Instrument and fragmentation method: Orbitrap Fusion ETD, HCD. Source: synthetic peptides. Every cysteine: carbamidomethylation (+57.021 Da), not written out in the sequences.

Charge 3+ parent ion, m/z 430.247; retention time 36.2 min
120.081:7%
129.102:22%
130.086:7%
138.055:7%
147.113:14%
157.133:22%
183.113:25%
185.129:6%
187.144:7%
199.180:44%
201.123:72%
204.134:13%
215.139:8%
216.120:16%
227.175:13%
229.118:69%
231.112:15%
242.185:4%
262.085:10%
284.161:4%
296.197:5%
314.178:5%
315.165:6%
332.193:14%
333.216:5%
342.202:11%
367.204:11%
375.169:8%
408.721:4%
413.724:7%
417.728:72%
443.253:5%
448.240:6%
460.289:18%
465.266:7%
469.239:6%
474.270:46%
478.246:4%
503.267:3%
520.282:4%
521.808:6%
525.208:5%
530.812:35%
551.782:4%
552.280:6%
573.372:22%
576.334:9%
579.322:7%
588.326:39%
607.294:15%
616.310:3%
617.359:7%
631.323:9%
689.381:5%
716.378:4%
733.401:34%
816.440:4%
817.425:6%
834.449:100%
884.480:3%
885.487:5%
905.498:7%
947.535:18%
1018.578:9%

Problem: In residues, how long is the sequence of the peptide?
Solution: Number of residues: 11.

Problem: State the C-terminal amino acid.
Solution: Lysine [K].

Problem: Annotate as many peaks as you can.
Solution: 129.10: y1-18 | 130.09: y1-17 | 147.11: y1 | 187.14: int IT-28 | 199.18: int LI-28 | 201.12: a2 | 204.13: y2 | 215.14: int IT | 227.18: int LI | 229.12: b2 | 242.19: int LK | 262.09: int TC | 314.18: y3-18 | 315.17: y3-17 | 332.19: y3 | 342.20: b3 | 367.20: y6^2+ | 375.17: int ITC | 408.72: y7-18^2+ | 417.73: y7^2+ | 443.25: int DLIT | 460.29: y4 | 465.27: y8-18^2+ | 474.27: y8^2+ | 503.27: int TCLK | 521.81: y9-18^2+ | 530.81: y9^2+ | 573.37: y5 | 579.32: y10-18^2+ | 588.33: y10^2+ | 733.40: y6 | 816.44: y7-18 | 817.43: y7-17 | 834.45: y7 | 947.54: y8

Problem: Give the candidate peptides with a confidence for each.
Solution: {"LDLITCLKQGK": "99%"}

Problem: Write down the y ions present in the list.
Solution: y1, y2, y3, y4, y5, y6, y7, y8, y9 and y10.

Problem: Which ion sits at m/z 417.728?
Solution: The signal at m/z 417.728 is annotated y7^2+: the last 7 residues (TCLKQGK), charge 2+.

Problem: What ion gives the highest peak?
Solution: The peak at m/z 834.449 comes from y7, that is, the last 7 residues (TCLKQGK), charge 1+.

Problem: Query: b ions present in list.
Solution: b2 and b3.